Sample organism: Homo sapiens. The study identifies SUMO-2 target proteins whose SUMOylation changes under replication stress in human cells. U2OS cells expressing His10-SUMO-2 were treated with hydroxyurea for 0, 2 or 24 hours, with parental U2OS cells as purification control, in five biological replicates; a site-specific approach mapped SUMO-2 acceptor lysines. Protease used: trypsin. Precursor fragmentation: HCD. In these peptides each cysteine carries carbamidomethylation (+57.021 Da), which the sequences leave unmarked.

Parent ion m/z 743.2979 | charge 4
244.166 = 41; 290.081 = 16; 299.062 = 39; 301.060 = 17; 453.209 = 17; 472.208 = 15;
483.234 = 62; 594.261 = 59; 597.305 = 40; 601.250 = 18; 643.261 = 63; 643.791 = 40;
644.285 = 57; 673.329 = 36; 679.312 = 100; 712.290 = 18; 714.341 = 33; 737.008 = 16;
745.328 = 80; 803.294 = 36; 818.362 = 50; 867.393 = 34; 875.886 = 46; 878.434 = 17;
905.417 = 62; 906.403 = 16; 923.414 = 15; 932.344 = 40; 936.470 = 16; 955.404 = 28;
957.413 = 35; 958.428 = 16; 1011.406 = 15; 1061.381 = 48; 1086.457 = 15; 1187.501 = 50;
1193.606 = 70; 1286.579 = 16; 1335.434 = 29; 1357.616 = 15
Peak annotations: 472.208 is y3 +CHR, 601.250 is y4 +E, 714.341 is y5 +L, 957.413 is y7 +NE, 1086.457 is y8 +E, 1187.501 is y9 +T, 594.261 is y9++, 1286.579 is y10 +V, 643.791 is y10++, 1357.616 is y11 +A, 679.312 is y11++, 453.209 is y11+++, 818.362 is y13++ +FM, 955.404 is y15++ +CN, 483.234 is b3 +RYY, 643.261 is b4 +C, 803.294 is b5 +C, 932.344 is b6 +E, 1061.381 is b7 +E, 1011.406 is y16-NH3++, 290.081 is int CE
Potential peptides:
  RYYCCEECNFMAVTENELECHR - 0.99
Modifications: only the fixed ones
Chemical formula: C121H180N36O42S5
Monoisotopic mass: 2969.1659 Da
Measured neutral mass: 2969.162 Da
Stretches of unproven order: R1-Y3, C8-N9, F10-M11, N16-E17, C20-R22